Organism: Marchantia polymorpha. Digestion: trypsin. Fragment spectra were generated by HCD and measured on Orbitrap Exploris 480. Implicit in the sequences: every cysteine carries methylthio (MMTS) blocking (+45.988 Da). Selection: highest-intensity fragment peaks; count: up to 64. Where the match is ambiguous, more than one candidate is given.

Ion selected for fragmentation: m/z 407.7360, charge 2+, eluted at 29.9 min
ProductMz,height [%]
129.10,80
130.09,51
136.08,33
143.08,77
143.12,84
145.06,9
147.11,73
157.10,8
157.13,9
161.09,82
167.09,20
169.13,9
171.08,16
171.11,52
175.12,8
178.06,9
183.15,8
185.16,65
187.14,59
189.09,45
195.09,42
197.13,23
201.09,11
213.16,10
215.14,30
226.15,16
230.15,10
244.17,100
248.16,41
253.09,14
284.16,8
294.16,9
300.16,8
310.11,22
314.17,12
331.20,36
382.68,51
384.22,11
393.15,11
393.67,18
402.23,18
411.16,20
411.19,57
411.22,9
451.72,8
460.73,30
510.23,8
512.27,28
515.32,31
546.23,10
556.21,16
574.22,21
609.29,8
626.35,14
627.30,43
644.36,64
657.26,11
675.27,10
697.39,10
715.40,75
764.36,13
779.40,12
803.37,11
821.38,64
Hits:
* VAELASPK, 0.99
Mods: none | Elemental formula: C36H63N9O12 | Intensity explained: 39% | Bond coverage: 7 of 7 | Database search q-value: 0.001 | Observed mass: 813.457 Da | Residues the ladder does not order: none
Marked peaks:
y1-H2O: 129.10
y1-NH3: 130.09
a2: 143.12
y1: 147.11
b2: 171.11
y2-H2O: 226.15
y2: 244.17
b3: 300.16
y3-NH3: 314.17
y3: 331.20
y4-H2O: 384.22
y4: 402.23
y5: 515.32
y6-H2O: 626.35
y6: 644.36
y7-H2O: 697.39
y7: 715.40